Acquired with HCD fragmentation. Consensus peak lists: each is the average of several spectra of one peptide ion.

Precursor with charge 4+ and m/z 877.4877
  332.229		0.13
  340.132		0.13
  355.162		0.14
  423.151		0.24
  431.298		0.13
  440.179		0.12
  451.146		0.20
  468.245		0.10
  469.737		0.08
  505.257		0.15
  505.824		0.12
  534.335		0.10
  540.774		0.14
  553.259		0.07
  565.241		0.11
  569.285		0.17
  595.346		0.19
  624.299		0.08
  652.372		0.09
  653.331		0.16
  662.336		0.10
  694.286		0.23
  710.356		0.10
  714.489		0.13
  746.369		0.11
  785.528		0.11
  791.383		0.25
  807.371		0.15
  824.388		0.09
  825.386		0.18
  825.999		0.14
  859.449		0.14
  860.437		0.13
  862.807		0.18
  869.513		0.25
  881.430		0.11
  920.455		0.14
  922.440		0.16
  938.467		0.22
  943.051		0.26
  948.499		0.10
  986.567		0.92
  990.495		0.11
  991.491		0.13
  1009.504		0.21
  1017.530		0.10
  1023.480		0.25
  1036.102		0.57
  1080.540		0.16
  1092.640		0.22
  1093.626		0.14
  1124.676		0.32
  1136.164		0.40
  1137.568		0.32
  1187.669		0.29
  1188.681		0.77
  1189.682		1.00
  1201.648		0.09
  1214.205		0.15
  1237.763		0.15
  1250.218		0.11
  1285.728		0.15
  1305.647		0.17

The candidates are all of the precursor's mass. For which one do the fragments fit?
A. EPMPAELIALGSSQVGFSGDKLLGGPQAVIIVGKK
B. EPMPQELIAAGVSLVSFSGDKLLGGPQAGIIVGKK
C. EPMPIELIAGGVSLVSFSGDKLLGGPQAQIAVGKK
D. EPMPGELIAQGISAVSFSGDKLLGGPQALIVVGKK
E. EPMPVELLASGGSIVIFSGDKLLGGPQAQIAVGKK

B

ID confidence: secure
Assignments: 986.567 (y20++) | 1036.102 (y21++) | 1136.164 (y23++) | 1124.676 (y12) | 1137.568 (b11) | 943.051 (y19++) | 869.513 (y18++) | 694.286 (b6-H2O) | 938.467 (b8) | 1092.640 (y22++) | 1009.504 (b9) | 825.386 (b7) | 1305.647 (b13-H2O) | 1080.540 (b10) | 1237.763 (y13) | 807.371 (b7-H2O) | 1214.205 (y25++) | 920.455 (b8-H2O) | 825.999 (y17++) | 355.162 (int(PQE)) | 714.489 (y7) | 991.491 (b9-H2O) | 340.132 (b3-H2O) | 332.229 (y3) | 431.298 (y4) | 505.824 (y10++) | 785.528 (y8) | 565.241 (b5-H2O) | 534.335 (y11++) | 468.245 (int(PQEL)) | 652.372 (int(PQELIA))